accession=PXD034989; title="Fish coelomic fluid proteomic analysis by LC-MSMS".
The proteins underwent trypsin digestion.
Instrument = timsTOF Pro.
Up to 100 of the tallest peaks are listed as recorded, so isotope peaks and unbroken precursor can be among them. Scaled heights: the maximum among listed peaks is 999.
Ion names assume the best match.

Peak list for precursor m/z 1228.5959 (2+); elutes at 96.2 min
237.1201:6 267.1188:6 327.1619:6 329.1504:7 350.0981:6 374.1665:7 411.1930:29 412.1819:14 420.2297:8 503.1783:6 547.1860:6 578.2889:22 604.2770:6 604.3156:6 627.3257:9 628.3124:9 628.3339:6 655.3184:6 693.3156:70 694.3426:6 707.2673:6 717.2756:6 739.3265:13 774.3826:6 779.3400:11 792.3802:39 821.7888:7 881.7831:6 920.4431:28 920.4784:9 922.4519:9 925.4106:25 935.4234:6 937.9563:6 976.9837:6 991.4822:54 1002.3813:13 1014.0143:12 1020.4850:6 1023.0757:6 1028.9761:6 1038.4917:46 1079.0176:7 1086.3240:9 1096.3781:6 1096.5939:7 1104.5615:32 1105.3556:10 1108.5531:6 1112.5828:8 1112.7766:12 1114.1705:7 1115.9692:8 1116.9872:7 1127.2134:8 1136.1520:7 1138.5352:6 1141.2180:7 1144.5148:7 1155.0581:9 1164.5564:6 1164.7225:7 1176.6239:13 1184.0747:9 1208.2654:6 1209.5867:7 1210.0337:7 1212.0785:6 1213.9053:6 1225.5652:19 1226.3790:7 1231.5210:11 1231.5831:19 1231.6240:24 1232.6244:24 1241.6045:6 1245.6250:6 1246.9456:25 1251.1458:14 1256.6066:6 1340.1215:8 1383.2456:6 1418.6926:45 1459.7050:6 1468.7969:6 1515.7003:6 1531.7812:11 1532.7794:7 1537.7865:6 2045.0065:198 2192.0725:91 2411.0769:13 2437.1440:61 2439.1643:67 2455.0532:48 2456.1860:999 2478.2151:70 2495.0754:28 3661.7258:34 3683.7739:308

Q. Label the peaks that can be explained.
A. y6 at 578.2889, y7 +D at 693.3156, y8 +V at 792.3802, y9 +Q at 920.4431, y10 +A at 991.4822, y11 +L at 1104.5615, y13 +WQ at 1418.6926, y14 +I at 1531.7812, y18 at 2045.0065, y19 +F at 2192.0725, b3 +TYF at 412.1819, b6 +PET at 739.3265, b7 +W at 925.4106, b8 +I at 1038.4917, b8-H2O at 1020.4850, a2 at 237.1201, p at 2456.1860, y14 isotope at 1532.7794

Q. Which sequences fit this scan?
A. TYFPETWIWQLAQVDGTGSTR (99%)

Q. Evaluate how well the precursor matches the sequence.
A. The error is -1.5 ppm relative to the theoretical m/z of 1228.5977.

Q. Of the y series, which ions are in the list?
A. y6, y7, y8, y9, y10, y11, y13, y14, y18 and y19.

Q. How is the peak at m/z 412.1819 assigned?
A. The peak at m/z 412.1819 comes from b3, that is, the first 3 residues (TYF), charge 1+.